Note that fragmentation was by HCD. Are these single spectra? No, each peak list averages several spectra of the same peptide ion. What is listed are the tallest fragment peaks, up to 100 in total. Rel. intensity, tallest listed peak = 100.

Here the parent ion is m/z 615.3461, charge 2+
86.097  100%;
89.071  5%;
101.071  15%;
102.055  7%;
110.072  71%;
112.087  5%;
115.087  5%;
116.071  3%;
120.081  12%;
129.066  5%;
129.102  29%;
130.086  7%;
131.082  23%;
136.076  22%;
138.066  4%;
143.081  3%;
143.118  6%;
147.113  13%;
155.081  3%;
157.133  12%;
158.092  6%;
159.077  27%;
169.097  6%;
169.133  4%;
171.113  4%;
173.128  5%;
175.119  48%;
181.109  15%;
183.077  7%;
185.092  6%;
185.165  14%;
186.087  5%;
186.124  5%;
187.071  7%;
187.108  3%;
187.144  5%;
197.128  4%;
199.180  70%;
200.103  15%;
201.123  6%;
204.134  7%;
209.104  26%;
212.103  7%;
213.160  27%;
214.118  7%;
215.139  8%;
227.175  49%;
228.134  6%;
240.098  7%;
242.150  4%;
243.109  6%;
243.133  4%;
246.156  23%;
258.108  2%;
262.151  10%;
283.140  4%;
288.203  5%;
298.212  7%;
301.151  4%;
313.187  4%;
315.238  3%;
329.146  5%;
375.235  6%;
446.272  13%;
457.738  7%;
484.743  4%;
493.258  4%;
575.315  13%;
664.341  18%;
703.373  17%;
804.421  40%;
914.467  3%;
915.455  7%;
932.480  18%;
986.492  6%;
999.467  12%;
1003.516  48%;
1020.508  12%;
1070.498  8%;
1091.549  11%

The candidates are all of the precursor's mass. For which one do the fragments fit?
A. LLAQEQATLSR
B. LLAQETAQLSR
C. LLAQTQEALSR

Answer: C (LLAQTQEALSR). Per candidate, the matched b and y ions number 8 for A, 8 for B and 11 for C.

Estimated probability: 99%
Peaks accounted for: 86.10 immonium L/I, 101.07 immonium Q, 102.06 immonium E, 112.09 immonium R-NH3, 158.09 y_1-NH3, 173.13 internal-LS-CO, 175.12 y_1, 199.18 a_2, 200.10 internal-AQ, 201.12 internal-LS, 227.18 b_2, 240.10 internal-QE-H2O, 258.11 internal-QE, 262.15 y_2, 283.14 internal-AQT-H2O, 298.21 b_3, 301.15 internal-AQT, 313.19 internal-LAQ, 329.15 internal-QEA, 375.24 y_3, 446.27 y_4, 457.74 y_8-H2O 2+, 493.26 y_9-H2O 2+, 575.32 y_5, 703.37 y_6, 804.42 y_7, 914.47 y_8-H2O, 915.46 y_8-NH3, 932.48 y_8, 986.49 y_9-NH3, 1003.52 y_9